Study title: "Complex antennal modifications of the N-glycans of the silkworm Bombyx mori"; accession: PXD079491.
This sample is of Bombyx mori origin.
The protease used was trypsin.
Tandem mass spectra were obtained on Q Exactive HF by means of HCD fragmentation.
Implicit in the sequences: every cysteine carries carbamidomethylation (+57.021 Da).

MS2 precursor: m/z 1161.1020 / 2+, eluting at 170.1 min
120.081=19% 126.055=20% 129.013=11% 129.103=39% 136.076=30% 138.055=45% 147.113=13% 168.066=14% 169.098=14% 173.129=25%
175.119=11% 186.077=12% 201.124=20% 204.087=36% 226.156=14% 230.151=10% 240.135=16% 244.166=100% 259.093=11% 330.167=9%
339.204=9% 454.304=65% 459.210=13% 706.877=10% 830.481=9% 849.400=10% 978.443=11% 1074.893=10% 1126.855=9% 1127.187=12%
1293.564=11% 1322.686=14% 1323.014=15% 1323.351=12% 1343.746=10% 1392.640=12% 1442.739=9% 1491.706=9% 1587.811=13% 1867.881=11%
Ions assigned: y1 +K at 147.113 | y2 +P at 244.166 | y4 +PL at 454.304 | y7 +NYV at 830.481 | y11 at 1343.746 | y13 +DE at 1587.811 | b2 +TV at 201.124 | b3 +E at 330.167 | b4 +E at 459.210 | b7 +FKD at 849.400 | b8 +E at 978.443 | b10 +WE at 1293.564 | b11 +V at 1392.640 | b12 +V at 1491.706 | b15 +NYV at 1867.881 | y1-18 at 129.103 | y2-18 at 226.156 | a2 at 173.129 | int EE at 259.093 | imm. F at 120.081 | imm. Y at 136.076
Leading candidate: TVEEFKDEWEVVNYVPLPK (near certain, 99%)
Calculated mass: 2320.1627 Da
Error: +11.5 ppm
Intensity explained: 61%
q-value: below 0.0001
Source protein: CRAL-TRIO domain-containing protein (A0A8R2M4H3)
Position in protein: 97-115